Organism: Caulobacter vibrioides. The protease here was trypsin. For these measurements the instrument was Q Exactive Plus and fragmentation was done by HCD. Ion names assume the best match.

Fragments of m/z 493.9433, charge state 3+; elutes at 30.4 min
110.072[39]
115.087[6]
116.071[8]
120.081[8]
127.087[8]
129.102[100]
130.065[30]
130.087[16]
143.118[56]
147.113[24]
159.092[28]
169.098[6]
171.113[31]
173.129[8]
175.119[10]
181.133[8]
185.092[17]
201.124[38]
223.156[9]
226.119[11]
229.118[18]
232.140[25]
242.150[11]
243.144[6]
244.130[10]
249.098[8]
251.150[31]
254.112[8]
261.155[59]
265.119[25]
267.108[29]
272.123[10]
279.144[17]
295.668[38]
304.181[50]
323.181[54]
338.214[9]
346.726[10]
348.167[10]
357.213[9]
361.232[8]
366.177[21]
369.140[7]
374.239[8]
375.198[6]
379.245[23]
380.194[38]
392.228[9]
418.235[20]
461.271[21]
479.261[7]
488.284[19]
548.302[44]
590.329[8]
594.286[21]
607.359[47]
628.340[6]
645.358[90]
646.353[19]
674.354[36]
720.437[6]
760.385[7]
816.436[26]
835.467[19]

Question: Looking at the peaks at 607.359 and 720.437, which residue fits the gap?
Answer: Gap: 113.078 | Match: leucine or isoleucine (L/I) | Residue mass: 113.084

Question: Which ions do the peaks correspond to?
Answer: 147.113 -> y1, 261.155 -> y2, 374.239 -> y3, 461.271 -> y4, 548.302 -> y5, 645.358 -> y6, 323.181 -> y6 2+, 760.385 -> y7, 379.245 -> b3, 607.359 -> b5, 304.181 -> b5 2+, 720.437 -> b6, 835.467 -> b7, 418.235 -> b7 2+, 129.102 -> y1-H2O, 130.087 -> y1-NH3, 243.144 -> y2-H2O, 244.130 -> y2-NH3, 357.213 -> y3-NH3, 361.232 -> b3-H2O, 590.329 -> b5-NH3, 295.668 -> b5-NH3 2+, 173.129 -> int(SI-CO), 185.092 -> int(PS), 201.124 -> int(SI), 223.156 -> int(IH-CO), 229.118 -> int(ID), 251.150 -> int(IH), 254.112 -> int(PSS-H2O), 272.123 -> int(PSS), 366.177 -> int(HID), 479.261 -> int(IHID), 110.072 -> imm(H)

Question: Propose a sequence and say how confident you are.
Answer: KIHIDIDPSSINK 0.99
Likely also present: AVAAWLNNK (2+), giving 171.113 -> b2, 242.150 -> b3, 375.198 -> y3, 488.284 -> y4, 816.436 -> y7